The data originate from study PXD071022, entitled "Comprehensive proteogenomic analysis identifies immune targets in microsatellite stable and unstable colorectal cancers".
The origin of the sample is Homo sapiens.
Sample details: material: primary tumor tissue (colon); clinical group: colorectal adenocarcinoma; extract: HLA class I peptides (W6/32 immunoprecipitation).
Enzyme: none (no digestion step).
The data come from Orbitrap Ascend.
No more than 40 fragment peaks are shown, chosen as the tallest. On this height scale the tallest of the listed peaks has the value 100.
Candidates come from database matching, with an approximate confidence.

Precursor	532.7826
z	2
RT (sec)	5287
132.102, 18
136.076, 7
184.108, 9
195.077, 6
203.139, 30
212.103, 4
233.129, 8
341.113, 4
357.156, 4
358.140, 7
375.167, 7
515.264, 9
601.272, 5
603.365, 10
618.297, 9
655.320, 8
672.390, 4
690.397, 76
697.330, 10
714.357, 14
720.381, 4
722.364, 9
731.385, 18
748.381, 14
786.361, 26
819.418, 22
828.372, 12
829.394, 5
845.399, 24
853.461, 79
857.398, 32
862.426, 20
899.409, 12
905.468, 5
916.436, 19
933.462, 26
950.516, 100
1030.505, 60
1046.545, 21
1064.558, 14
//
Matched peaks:
132.102	y1+
136.076	imm. Y
184.108	a2+
195.077	b2-NH3+
203.139	y2+
212.103	b2+
357.156	b3-H2O+
358.140	b3-NH3+
375.167	b3+
601.272	b5-NH3+
603.365	y5+
618.297	b5+
672.390	y6-H2O+
690.397	y6+
714.357	b6-NH3+
731.385	b6+
748.381	PYSRLM internal
845.399	b7-NH3+
853.461	y7+
862.426	b7+
905.468	a8+
916.436	b8-NH3+
933.462	b8+
950.516	y8+
1064.558	prec+
Best candidate: NPYSRLMAL
Confidence: confident, 99%
Runners-up: none in contention
Modified residues: none
Formula: C47H77N13O13S
Calculated mass: 1063.5485 Da
Intensity explained: 69%
Cleavages seen: 8 of 8
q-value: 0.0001
Protein match: Ubiquitin-like modifier-activating enzyme 5 (UBA5, Q9GZZ9)
Taxon: Homo sapiens
Neutral mass: 1063.551 Da